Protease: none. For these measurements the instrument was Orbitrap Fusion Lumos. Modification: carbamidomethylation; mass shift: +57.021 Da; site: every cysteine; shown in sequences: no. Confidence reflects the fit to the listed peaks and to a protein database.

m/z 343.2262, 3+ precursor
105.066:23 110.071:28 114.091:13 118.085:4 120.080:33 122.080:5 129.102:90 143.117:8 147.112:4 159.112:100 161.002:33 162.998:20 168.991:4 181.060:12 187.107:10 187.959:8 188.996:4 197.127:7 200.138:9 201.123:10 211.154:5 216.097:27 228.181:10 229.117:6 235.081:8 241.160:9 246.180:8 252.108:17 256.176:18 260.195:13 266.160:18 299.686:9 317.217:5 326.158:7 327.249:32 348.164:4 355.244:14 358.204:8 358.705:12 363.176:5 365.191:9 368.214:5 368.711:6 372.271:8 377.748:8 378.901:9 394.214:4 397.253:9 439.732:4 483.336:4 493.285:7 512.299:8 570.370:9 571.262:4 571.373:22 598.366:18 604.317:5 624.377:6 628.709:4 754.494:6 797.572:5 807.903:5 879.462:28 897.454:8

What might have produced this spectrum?
RVVKDLAKV - very high

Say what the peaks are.
118.085 (y1), 120.080 (b2-NH3²⁺), 159.112 (y3²⁺), 228.181 (a2), 246.180 (y2), 256.176 (b2), 299.686 (b5²⁺), 317.217 (y3), 327.249 (a3), 355.244 (b3), 483.336 (b4), 570.370 (a5), 598.366 (b5)